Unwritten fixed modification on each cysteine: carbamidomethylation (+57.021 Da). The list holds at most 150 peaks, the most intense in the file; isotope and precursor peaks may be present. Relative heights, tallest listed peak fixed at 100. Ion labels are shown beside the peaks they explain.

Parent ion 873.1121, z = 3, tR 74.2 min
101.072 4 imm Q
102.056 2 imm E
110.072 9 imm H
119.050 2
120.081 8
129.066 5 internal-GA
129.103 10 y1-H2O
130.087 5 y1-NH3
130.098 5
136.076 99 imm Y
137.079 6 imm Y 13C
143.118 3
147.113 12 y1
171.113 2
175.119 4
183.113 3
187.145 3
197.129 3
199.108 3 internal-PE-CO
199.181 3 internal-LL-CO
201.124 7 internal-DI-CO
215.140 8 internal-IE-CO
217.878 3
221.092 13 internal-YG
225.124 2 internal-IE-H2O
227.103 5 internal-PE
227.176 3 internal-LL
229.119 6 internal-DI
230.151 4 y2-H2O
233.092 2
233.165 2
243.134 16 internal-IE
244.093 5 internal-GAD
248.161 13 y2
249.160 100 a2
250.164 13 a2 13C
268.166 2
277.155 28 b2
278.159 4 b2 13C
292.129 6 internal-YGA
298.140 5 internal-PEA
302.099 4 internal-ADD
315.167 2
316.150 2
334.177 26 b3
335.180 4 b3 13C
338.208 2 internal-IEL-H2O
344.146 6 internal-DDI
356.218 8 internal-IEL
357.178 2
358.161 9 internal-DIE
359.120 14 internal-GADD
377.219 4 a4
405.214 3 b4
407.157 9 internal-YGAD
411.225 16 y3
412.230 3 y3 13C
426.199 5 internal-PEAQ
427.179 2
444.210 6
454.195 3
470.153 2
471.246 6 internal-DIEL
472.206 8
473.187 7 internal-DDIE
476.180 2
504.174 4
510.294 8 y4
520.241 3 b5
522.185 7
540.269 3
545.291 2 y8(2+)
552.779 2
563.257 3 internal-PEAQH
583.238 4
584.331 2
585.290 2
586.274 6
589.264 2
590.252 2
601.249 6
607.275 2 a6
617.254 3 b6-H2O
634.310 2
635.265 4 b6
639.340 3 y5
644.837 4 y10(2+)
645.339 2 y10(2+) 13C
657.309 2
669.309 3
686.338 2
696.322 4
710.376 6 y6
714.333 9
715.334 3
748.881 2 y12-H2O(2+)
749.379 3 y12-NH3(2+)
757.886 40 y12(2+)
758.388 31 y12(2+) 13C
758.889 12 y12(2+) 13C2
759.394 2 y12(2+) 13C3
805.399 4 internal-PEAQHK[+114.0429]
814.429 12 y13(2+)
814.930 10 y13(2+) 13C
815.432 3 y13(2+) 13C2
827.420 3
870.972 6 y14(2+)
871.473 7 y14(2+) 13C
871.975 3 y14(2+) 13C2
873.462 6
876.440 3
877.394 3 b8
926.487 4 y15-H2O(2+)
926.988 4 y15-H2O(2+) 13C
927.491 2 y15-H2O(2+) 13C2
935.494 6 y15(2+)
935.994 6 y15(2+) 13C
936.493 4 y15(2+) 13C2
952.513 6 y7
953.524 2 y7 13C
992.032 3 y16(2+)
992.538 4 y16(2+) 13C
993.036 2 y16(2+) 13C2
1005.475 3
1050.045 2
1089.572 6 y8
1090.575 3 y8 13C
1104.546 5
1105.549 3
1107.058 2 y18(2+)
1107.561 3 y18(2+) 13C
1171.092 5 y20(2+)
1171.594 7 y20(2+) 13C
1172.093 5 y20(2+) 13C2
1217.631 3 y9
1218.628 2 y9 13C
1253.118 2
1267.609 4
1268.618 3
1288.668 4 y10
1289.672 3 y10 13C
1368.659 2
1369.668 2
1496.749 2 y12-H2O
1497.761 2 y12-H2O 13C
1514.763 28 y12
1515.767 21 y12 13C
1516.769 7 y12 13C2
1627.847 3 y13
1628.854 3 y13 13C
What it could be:
  IYGADDIELLPEAQHK[+114.0429]AEVYTK	99%
Mods: a diglycine remnant of ubiquitin on K16; Calculated monoisotopic mass: 2616.3071 Da; Precursor error: +2.8 ppm; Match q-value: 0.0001; Neutral mass: 2616.314 Da; Residues the ladder does not order: I1-Y2, P11-E12

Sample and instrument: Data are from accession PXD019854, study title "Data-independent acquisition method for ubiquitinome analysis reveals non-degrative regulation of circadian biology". Organism of origin: Homo sapiens. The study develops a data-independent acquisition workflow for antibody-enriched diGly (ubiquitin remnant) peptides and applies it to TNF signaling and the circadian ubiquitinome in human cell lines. Conditions of this sample: strain: U2OS; material: cells; treatment: MG132 (proteasome inhibitor); dose: 10 µM; time: 4 h; medium: DMEM with 10% fetal bovine serum; extract: diGly (K-ε-GG) antibody enrichment; fraction: pool P1. Enzymatic digestion was performed using trypsin. Fragmentation was carried out by HCD, with Q Exactive as the instrument.